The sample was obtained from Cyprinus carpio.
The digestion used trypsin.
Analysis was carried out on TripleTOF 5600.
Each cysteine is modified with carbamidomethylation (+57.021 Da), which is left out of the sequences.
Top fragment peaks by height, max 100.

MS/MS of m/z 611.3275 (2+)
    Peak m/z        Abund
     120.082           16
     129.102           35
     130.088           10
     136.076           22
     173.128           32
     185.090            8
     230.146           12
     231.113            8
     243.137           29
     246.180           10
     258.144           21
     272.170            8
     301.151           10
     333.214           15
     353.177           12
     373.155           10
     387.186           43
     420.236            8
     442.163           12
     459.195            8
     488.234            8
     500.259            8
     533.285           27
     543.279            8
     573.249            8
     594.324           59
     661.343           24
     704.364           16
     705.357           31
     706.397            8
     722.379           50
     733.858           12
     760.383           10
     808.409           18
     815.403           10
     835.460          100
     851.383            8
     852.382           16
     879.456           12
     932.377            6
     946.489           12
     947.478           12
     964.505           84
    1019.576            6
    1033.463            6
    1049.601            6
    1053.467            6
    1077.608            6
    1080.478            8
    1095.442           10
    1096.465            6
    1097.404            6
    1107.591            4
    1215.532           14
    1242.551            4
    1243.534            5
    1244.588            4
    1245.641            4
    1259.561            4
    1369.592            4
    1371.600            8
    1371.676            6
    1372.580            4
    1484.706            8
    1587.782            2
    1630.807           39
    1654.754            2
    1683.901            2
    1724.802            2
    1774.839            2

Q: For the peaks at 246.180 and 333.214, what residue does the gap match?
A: The distance between the peaks is 87.034, which fits the residue mass of serine (S), 87.032.

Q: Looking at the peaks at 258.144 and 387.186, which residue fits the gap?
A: Observed 129.042, residue mass 129.043, matched to glutamate (E).

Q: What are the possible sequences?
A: SGLEIQFNSVK [almost certain]

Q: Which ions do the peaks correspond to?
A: 120.08 imm(F) | 129.10 y1-H2O | 130.09 y1-NH3 | 230.15 a3 | 246.18 y2 | 258.14 b3 | 301.15 internal NSV | 333.21 y3 | 353.18 y6-NH3^2 | 387.19 b4 | 594.32 y5 | 704.36 y6-H2O | 705.36 y6-NH3 | 722.38 y6 | 835.46 y7 | 946.49 y8-H2O | 947.48 y8-NH3 | 964.51 y8

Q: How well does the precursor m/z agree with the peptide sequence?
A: The computed m/z is 611.3273; the error is therefore +0.3 ppm.

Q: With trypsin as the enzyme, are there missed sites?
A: It has none.

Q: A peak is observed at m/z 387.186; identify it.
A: m/z: 387.186 | Ion: b4 | Description: the first 4 residues (SGLE), charge 1+